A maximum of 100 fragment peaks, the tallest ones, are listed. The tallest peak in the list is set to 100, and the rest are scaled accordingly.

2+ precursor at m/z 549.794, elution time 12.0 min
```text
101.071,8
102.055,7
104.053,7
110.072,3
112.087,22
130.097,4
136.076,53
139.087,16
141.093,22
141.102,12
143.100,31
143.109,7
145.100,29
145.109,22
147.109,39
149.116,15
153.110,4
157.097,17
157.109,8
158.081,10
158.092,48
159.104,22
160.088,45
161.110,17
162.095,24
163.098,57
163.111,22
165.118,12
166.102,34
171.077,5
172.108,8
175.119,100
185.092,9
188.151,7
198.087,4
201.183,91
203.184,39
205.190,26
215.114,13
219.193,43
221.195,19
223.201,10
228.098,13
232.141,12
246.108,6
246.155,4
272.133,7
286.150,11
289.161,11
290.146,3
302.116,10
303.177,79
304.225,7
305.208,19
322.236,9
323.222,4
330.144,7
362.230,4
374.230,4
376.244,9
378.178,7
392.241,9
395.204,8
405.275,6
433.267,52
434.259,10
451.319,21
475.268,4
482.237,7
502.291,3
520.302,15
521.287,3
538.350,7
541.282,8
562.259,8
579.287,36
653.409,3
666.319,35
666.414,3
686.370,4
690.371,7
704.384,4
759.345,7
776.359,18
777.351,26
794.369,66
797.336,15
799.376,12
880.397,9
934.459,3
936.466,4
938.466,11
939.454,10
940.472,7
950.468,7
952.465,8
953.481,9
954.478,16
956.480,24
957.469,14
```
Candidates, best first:
1. (itraq8)-QSPSYGR - very strong
Elemental formula: C40[13C]7H75N14[15N]O15 | Theoretical neutral mass: 1097.5772 Da | Bonds covered: 6 of 6 | Neutral mass: 1097.573 Da | Order not fixed by the main ion series: none
Peak annotations: 175.119 y1 | 136.076 immonium Y | 433.267 b1 | 158.092 y1-NH3 | 579.287 y5 | 666.319 y6 | 112.087 immonium R-NH3 | 520.302 b2 | 215.114 y2-NH3 | 232.141 y2 | 395.204 y3 | 541.282 precursor-NH3(2+) | 101.071 immonium Q | 562.259 y5-NH3 | 157.109 y1-H2O | 378.178 y3-NH3 | 482.237 y4 | 405.275 a1 | 686.370 b4-H2O | 704.384 b4 | 290.146 y5(2+) | 502.291 b2-H2O

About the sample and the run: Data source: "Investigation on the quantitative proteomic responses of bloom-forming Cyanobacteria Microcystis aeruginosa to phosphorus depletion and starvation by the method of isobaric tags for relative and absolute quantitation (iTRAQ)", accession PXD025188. The sample comes from Microcystis aeruginosa. Experimental condition: strain: FACHB-905; material: cells; medium: BG-11 with varied phosphorus; time: 7 days; mixed conditions: phosphorus 5.4 mg/L (2 replicates), 0.054 mg/L (3 replicates), 0 mg/L (3 replicates); fraction: SCX fraction 8. Protease for the digest: trypsin. Fragmentation by HCD; spectra measured on Q Exactive HF.